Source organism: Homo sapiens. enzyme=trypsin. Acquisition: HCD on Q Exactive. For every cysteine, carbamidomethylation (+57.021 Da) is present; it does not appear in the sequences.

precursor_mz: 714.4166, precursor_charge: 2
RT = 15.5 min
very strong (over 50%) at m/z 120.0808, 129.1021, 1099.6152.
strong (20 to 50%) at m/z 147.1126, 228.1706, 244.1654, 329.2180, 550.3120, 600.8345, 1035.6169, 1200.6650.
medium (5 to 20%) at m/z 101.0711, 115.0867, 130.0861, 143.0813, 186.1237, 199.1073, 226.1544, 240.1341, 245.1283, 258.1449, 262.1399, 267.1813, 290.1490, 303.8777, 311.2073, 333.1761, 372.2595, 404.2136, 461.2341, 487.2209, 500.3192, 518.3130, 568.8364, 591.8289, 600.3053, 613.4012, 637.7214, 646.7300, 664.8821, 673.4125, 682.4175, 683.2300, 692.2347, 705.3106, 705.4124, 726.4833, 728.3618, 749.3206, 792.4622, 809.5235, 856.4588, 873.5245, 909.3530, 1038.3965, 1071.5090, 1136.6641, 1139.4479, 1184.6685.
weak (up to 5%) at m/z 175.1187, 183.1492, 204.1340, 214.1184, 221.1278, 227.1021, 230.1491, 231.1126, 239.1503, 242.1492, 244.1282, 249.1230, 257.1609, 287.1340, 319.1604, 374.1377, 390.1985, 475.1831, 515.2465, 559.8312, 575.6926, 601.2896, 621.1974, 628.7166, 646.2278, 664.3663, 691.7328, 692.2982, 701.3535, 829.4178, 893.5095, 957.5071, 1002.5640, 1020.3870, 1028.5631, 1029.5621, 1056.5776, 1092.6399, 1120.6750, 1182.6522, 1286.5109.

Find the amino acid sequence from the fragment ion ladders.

Precursor: m/z 714.4166; charge: 2+; neutral mass: 1426.819 Da.

Here is the y series, read from the C-terminus and starting from water plus a proton (19.018):
y1 147.1126: +128.0948 = K
y2 244.1654: +97.0528 = P
y3 372.2595: +128.0941 = K
y4 500.3192: +128.0597 = Q
y5 613.4012: +113.0820 = L/I
y6 726.4833: +113.0821 = L/I
y7 873.5245: +147.0412 = M(+15.99)
y8 1002.5640: +129.0395 = E
y9 1099.6152: +97.0512 = P
y10 1200.6650: +101.0498 = T
Last y ion to whole peptide (MH+): 227.16 = perhaps K + V (order unknown)

b series, read from the N-terminus, beginning at a proton (1.007):
b2 228.1706: +227.1633 = perhaps K + V (order unknown)
b3 329.2180: +101.0474 = T
b ion 1056.5776: +727.3596 = residues left unassigned
b ion 1184.6685: +128.0909 = K
Step from the final b ion to the whole peptide (MH+ - H2O): 225.15 = perhaps K + P (order unknown)

Combined: (227.1633 Da)TPEM[Oxidation]LLQKPK. These steps give only the mass of each gap. L = Leu or Ile.

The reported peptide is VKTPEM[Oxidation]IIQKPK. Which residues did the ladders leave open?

227.1633 = VK (calculated 227.163)
Its calculated mass is 1426.822 Da, and the precursor gives 1426.819.

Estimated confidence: 99%
Fragment matches: 147.1126 [y1], 244.1654 [y2], 372.2595 [y3], 500.3192 [y4], 613.4012 [y5], 726.4833 [y6], 873.5245 [y7], 1002.5640 [y8], 1099.6152 [y9], 550.3120 [y9^2+], 1200.6650 [y10], 600.8345 [y10^2+], 664.8821 [y11^2+], 228.1706 [b2], 329.2180 [b3], 1056.5776 [b9], 1184.6685 [b10], 129.1021 [y1-H2O], 130.0861 [y1-NH3], 226.1544 [y2-H2O], 809.5235 [y7-CH4SO], 1035.6169 [y9-CH4SO], 518.3130 [y9-CH4SO^2+], 1136.6641 [y10-CH4SO], 1182.6522 [y10-H2O], 568.8364 [y10-CH4SO^2+], 591.8289 [y10-H2O^2+], 311.2073 [b3-H2O], 1120.6750 [b10-CH4SO], 682.4175 [parent-CH4SO^2+], 705.4124 [parent-H2O^2+], 374.1377 [PEM[Oxidation] internal], 475.1831 [TPEM[Oxidation] internal], 487.2209 [PEM[Oxidation]I internal], 600.3053 [PEM[Oxidation]II internal], 728.3618 [PEM[Oxidation]IIQ internal], 101.0711 [Q immonium]